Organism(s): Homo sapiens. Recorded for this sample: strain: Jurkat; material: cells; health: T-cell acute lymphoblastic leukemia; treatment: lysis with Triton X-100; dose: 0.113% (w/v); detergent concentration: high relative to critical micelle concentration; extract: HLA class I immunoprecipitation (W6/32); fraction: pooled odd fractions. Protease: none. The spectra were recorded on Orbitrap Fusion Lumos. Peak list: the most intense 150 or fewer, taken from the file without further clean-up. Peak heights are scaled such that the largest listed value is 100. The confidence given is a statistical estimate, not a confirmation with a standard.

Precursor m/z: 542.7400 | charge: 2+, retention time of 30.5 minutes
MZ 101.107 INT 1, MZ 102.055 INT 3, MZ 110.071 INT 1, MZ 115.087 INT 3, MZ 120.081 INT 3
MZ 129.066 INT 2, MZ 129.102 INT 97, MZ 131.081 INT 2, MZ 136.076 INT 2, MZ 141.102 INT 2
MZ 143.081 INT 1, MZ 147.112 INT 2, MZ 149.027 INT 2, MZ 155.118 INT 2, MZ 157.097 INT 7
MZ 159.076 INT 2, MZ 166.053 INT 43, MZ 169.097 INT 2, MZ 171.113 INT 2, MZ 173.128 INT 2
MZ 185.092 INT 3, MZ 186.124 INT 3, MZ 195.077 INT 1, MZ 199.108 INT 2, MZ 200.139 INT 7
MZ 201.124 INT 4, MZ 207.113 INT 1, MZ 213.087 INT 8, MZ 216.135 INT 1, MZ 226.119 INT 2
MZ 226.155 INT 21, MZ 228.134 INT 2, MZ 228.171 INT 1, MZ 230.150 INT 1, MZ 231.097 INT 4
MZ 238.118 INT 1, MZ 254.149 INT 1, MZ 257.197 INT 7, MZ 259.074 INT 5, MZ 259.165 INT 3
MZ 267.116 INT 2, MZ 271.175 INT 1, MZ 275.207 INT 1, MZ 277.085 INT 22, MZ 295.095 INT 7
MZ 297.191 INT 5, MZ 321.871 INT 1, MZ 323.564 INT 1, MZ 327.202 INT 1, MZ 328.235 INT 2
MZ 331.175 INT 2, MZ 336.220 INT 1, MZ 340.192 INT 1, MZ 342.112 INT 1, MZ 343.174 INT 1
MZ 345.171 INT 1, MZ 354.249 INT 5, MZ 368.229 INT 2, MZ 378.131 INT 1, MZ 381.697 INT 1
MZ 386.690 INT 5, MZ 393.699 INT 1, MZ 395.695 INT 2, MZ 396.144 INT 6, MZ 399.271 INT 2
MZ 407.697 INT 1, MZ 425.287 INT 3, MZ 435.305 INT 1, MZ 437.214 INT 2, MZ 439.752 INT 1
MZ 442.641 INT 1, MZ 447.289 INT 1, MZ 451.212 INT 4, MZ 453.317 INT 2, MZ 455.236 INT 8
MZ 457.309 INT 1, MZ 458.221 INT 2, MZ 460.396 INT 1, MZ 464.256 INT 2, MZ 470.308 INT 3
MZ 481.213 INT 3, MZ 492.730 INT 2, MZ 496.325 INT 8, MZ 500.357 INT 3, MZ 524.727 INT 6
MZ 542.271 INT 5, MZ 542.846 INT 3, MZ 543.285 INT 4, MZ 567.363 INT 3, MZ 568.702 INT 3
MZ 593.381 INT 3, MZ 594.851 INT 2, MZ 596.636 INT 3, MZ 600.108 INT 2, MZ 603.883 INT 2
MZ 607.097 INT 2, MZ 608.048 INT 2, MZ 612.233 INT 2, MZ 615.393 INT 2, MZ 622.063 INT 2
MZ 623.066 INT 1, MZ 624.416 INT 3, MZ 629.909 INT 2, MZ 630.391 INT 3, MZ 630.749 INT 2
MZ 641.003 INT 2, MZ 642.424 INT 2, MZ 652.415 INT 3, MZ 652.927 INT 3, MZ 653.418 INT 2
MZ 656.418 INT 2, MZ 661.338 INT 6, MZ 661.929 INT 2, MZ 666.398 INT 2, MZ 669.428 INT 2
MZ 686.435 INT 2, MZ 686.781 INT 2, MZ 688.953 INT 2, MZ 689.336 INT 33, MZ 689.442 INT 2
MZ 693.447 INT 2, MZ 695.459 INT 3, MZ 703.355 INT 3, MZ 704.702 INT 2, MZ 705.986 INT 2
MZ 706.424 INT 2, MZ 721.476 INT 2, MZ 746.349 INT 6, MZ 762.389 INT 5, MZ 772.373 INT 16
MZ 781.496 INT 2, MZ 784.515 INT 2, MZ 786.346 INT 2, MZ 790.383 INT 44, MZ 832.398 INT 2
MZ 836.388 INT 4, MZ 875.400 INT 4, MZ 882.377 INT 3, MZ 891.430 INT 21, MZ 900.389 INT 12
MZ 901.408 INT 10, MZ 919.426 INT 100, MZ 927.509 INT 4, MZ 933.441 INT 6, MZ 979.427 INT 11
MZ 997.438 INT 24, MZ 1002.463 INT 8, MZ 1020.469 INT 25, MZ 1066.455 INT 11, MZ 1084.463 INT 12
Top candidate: SPNRSFTEM(ox) (firm)
PTMs: oxidation on M9
Theoretical neutral mass: 1083.4655 Da
Mass error: -0.1 ppm
Share of listed intensity explained: 49%
Bonds covered: 7 of 8
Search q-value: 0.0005
Protein: Phospholipase A-2-activating protein (PLAA, Q9Y263)
Residues: 50-58
Taxon: Homo sapiens
Measured neutral mass: 1083.465 Da
Order not shown by the fragments: S5-F6
Ion assignments:
102.055,imm(E)
120.081,imm(F)
157.097,a(2)
166.053,y(1)
185.092,b(2)
231.097,y(2)-CH4SO
277.085,y(2)-H2O
295.095,y(2)
345.171,b(6)++
378.131,y(3)-H2O
386.690,b(7)-H2O++
395.695,b(7)++
396.144,y(3)
451.212,b(8)-H2O++
455.236,b(4)
612.233,y(5)-H2O
661.338,a(6)
689.336,b(6)
703.355,internal-PNRSFT
762.389,a(7)
772.373,b(7)-H2O
786.346,y(6)
790.383,b(7)
836.388,y(7)-CH4SO
882.377,y(7)-H2O
891.430,a(8)
900.389,y(7)
901.408,b(8)-H2O
919.426,b(8)
933.441,y(8)-CH4SO
979.427,y(8)-H2O
997.438,y(8)